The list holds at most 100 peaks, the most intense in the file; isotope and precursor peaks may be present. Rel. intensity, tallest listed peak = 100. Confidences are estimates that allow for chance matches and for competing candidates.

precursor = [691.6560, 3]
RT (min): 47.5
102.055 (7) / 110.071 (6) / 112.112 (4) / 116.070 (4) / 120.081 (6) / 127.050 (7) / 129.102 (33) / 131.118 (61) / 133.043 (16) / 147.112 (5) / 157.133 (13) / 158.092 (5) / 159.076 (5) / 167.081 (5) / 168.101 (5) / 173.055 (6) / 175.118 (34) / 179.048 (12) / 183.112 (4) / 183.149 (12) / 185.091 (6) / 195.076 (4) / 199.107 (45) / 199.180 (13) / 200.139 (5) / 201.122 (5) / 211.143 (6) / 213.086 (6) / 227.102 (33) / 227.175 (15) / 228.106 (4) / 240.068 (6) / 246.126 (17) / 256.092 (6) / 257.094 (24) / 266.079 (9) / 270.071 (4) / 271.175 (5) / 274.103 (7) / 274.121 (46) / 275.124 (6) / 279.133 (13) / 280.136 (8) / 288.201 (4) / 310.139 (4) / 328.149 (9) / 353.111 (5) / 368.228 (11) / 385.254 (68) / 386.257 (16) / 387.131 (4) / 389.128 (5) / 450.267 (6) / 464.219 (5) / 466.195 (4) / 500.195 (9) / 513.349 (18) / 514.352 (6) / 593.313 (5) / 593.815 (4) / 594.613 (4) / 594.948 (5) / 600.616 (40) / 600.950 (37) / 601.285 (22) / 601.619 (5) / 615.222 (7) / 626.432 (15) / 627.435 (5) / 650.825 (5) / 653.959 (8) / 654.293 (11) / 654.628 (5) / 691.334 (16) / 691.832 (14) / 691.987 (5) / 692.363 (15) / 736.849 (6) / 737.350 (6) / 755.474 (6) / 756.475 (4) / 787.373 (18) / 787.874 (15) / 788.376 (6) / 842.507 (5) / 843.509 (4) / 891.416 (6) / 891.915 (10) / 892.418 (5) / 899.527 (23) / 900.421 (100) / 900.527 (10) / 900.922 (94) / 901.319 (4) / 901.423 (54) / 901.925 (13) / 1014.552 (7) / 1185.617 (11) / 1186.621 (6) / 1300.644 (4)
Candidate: IC(+57.02)PETGDDGNDGSELKPLR
Confidence: 0.99
Modifications: carbamidomethylation on C2 | Chemical formula: C84H137N25O34S | Calculated monoisotopic mass: 2071.9480 Da | Precursor mass error: -0.9 ppm | Explained intensity: 73% | Backbone bonds with an ion: 15 of 18 | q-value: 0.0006 | Neutral mass: 2071.946 Da | Residues the ladder does not order: P3-E4, G6-D7, G9-N10
Ion assignments: [(102.055, "E immonium"), (133.043, "C(cam) immonium"), (158.092, "y1-NH3"), (159.076, "int TG"), (173.055, "int GD"), (175.118, "y1"), (183.149, "int PL-CO"), (199.107, "int PE-CO"), (211.143, "int PL"), (227.102, "int PE"), (228.106, "int PE isotope"), (246.126, "a2"), (256.092, "int TGD-H2O"), (271.175, "y2-NH3"), (274.103, "int TGD"), (274.121, "b2"), (275.124, "b2 isotope"), (288.201, "y2"), (310.139, "int PET-H2O"), (328.149, "int PET"), (368.228, "y3-NH3"), (385.254, "y3"), (386.257, "y3 isotope"), (387.131, "int C(+57.02)PE"), (389.128, "int TGDD"), (450.267, "y8 2+"), (500.195, "int PETGD"), (513.349, "y4"), (514.352, "y4 isotope"), (593.313, "y11 2+"), (593.815, "y11 2+ isotope"), (600.616, "y17 3+"), (600.950, "y17 3+ isotope"), (601.285, "y17 3+ 2nd isotope"), (601.619, "y17 3+ 3rd isotope"), (615.222, "int PETGDD"), (626.432, "y5"), (627.435, "y5 isotope"), (650.825, "y12 2+"), (653.959, "y18 3+"), (654.293, "y18 3+ isotope"), (654.628, "y18 3+ 2nd isotope"), (736.849, "y14 2+"), (737.350, "y14 2+ isotope"), (755.474, "y6"), (756.475, "y6 isotope"), (787.373, "y15 2+"), (787.874, "y15 2+ isotope"), (788.376, "y15 2+ 2nd isotope"), (842.507, "y7"), (843.509, "y7 isotope"), (891.416, "y17-H2O 2+"), (891.915, "y17-NH3 2+"), (892.418, "y17-NH3 2+ isotope"), (899.527, "y8"), (900.421, "y17 2+"), (900.527, "y8 isotope"), (900.922, "y17 2+ isotope"), (901.423, "y17 2+ 2nd isotope"), (901.925, "y17 2+ 3rd isotope"), (1014.552, "y9"), (1185.617, "y11"), (1186.621, "y11 isotope"), (1300.644, "y12")]

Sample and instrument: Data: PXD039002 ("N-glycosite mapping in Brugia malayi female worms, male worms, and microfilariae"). Taxonomy: Brugia malayi. The sample: material: microfilariae; time: microfilariae; treatment: PNGase F deglycosylation in 18O water; extract: total tryptic peptides (no enrichment). Enzyme: trypsin. Mass spectrometer Q Exactive, fragmentation HCD.